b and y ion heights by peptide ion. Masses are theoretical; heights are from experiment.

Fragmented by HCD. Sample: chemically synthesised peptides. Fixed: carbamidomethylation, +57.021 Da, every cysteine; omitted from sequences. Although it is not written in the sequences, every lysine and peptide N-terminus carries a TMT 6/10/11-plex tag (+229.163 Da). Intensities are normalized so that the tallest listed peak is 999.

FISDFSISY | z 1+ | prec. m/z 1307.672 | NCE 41
  182.081 (10) y1
  269.113 (20) y2
  377.239 (939) b1
  490.323 (260) b2
  577.355 (140) b3
  692.382 (999) b4
  839.450 (120) b5
  926.482 (50) b6

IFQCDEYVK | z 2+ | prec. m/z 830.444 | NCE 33
  343.254 (989) b1
  376.276 (999) y1
  475.344 (370) y2
  490.323 (410) b2
  618.381 (310) b3
  638.407 (280) y3
  767.450 (480) y4
  778.412 (100) b4
  882.477 (130) y5
  893.439 (450) b5
  1022.481 (190) b6
  1042.508 (190) y6
  1170.566 (100) y7
  1185.545 (140) b7
  1284.613 (120) b8
  1317.635 (270) y8

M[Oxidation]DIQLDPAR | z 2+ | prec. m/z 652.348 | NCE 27
  175.119 (80) y1
  343.209 (999) y3
  377.206 (10) b1
  492.233 (40) b2
  605.317 (10) b3
  812.462 (20) y7
  961.486 (130) b6

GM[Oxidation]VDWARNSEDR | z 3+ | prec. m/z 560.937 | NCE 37
  175.119 (480) y1
  287.192 (40) b1
  290.146 (330) y2
  388.686 (20) y6++
  419.188 (30) y3
  424.204 (30) y7++
  434.227 (30) b2
  506.221 (50) y4
  517.244 (999) y8++
  531.274 (10) b7++
  533.295 (30) b3
  574.758 (20) y9++
  620.263 (120) y5
  624.292 (50) y10++
  648.322 (140) b4
  696.332 (30) b10++
  753.846 (50) b11++
  776.365 (10) y6
  834.402 (10) b5

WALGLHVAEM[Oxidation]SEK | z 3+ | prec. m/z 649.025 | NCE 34
  376.276 (178) y1
  454.271 (999) b6++
  487.287 (48) b2
  503.805 (285) b7++
  505.318 (95) y2
  519.771 (36) y7++
  539.324 (285) b8++
  588.300 (36) y8++
  592.350 (226) y3
  600.371 (36) b3
  603.845 (202) b9++
  657.392 (178) b4
  677.363 (59) b10++
  739.386 (131) y4
  770.476 (666) b5
  868.428 (95) y5
  907.535 (83) b6
  939.465 (262) y6
  1038.534 (71) y7

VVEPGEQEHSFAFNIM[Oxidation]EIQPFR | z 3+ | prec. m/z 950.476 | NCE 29
  175.119 (239) y1
  329.239 (477) b1
  419.240 (403) y3
  428.307 (179) b2
  547.299 (224) y4
  557.350 (954) b3
  617.817 (805) b9++
  660.383 (194) y5
  661.333 (656) b10++
  711.424 (164) b5
  734.867 (388) b11++
  770.386 (507) b12++
  789.425 (224) y6
  840.466 (567) b6
  843.920 (298) b13++
  900.941 (432) b14++
  957.483 (239) b15++
  968.525 (373) b7
  1049.545 (149) y8
  1095.522 (134) b17++
  1097.568 (999) b8
  1163.588 (194) y9
  1234.627 (104) b9
  1310.656 (403) y10
  1381.693 (298) y11
  1528.762 (209) y12
  1615.794 (224) y13

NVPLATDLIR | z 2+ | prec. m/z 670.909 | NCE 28
  175.119 (490) y1
  288.203 (40) y2
  344.213 (529) b1
  401.287 (909) y3
  443.282 (999) b2
  449.771 (10) y8++
  499.306 (10) y9++
  516.314 (20) y4
  617.362 (10) y5
  653.418 (40) b4
  688.399 (20) y6
  724.456 (30) b5
  825.503 (10) b6
  898.536 (250) y8
  940.530 (170) b7
  997.604 (40) y9
  1053.614 (20) b8

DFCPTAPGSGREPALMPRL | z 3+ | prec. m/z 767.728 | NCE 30
  345.197 (999) b1
  492.266 (250) b2
  652.296 (749) b3
  688.335 (250) b11++
  690.874 (250) y13++
  752.856 (749) b12++
  797.470 (749) y7
  825.443 (749) y16++
  893.443 (749) b15++
  905.459 (250) y17++
  921.434 (500) b6
  958.963 (749) b16++
  978.993 (749) y18++

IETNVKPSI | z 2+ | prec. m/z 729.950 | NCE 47
  132.102 (10) y1
  219.134 (150) y2
  316.187 (200) y3
  343.254 (999) b1
  472.297 (879) b2
  572.361 (100) b6++
  573.345 (430) b3
  673.445 (240) y4
  687.387 (999) b4
  772.513 (20) y5
  786.456 (280) b5
  886.556 (20) y6
  987.604 (80) y7
  1116.646 (10) y8

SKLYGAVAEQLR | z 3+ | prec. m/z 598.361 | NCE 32
  175.119 (490) y1
  288.203 (40) y2
  317.202 (50) b1
  337.734 (190) b2++
  394.276 (410) b3++
  416.262 (340) y3
  475.807 (619) b4++
  504.318 (260) b5++
  539.837 (589) b6++
  545.304 (70) y4
  589.371 (789) b7++
  616.341 (220) y5
  624.889 (609) b8++
  689.411 (999) b9++
  715.410 (170) y6
  738.940 (160) y11++
  753.440 (769) b10++
  786.447 (100) y7
  809.982 (280) b11++
  843.468 (460) y8
  1006.532 (260) y9
  1078.666 (30) b6
  1119.616 (130) y10
  1177.734 (30) b7

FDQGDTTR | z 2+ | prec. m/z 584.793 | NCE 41
  175.119 (959) y1
  276.167 (120) y2
  377.214 (999) y3
  492.266 (859) b2
  549.263 (40) y5
  620.324 (180) b3
  677.321 (839) y6
  792.373 (969) b5
  893.420 (130) b6

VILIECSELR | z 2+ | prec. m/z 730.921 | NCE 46
  175.119 (919) y1
  288.203 (649) y2
  329.239 (999) b1
  417.246 (50) y3
  442.323 (879) b2
  504.278 (60) y4
  555.407 (919) b3
  664.308 (170) y5
  668.491 (300) b4
  793.351 (50) y6
  797.533 (180) b5
  906.435 (60) y7
  957.564 (30) b6
  1019.519 (70) y8
  1132.603 (70) y9

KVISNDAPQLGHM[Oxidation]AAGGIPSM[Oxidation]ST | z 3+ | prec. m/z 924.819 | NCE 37
  120.066 (50) y1
  207.098 (100) y2
  294.218 (30) b1++
  343.752 (80) b2++
  354.133 (220) y3
  400.294 (120) b3++
  441.165 (140) y4
  443.810 (50) b4++
  500.831 (80) b5++
  538.218 (999) y5
  558.345 (989) b6++
  587.428 (300) b1
  593.863 (589) b7++
  642.390 (100) b8++
  651.302 (40) y6
  686.497 (160) b2
  706.419 (629) b9++
  762.961 (370) b10++
  791.472 (679) b11++
  799.581 (210) b3
  860.001 (589) b12++
  886.613 (60) b4
  933.519 (250) b13++
  969.038 (110) b14++
  1004.556 (100) b15++
  1033.067 (110) b16++
  1061.578 (260) b17++
  1115.682 (789) b6
  1118.120 (130) b18++
  1186.720 (519) b7
  1411.831 (110) b9
  1524.915 (110) b10
  1581.937 (90) b11